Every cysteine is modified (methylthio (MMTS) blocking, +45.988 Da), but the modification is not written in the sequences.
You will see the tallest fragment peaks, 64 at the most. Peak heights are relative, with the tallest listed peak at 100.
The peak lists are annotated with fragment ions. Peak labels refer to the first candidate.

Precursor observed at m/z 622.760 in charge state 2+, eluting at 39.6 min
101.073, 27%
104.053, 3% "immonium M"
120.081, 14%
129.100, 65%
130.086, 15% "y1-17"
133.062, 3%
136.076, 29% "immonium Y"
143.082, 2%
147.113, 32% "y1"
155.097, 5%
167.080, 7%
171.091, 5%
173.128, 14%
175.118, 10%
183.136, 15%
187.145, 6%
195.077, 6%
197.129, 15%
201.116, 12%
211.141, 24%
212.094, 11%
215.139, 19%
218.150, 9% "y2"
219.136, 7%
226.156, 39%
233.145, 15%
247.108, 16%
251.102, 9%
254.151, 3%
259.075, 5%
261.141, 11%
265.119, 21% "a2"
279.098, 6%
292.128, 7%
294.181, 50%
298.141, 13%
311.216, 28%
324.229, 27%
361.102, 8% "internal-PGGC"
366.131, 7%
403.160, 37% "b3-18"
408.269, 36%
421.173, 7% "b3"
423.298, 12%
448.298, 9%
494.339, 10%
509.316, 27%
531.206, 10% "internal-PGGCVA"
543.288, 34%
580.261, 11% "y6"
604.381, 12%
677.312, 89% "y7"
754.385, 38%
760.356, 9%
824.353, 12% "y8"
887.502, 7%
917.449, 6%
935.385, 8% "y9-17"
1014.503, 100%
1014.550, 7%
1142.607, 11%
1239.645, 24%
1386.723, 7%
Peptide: EYQM[+15.9949]PGGCVAK
Certainty: 0.99
Other possibilities: n/a
Chemical formula: C51H81N13O17S3 | Monoisotopic mass: 1243.5036 Da | Bonds covered: 5 of 10 | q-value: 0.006 | Precursor neutral mass: 1243.505 Da

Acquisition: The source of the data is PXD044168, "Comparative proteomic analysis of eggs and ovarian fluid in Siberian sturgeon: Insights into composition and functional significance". Derived from Acipenser baerii. Comparative proteomic study of eggs and ovarian fluid collected from the same five hormonally stimulated Siberian sturgeon females in the spawning season. The aim was to characterise the protein composition of both materials and identify differentially abundant proteins and their functions. Digested with trypsin. These spectra were measured on Orbitrap Exploris 480.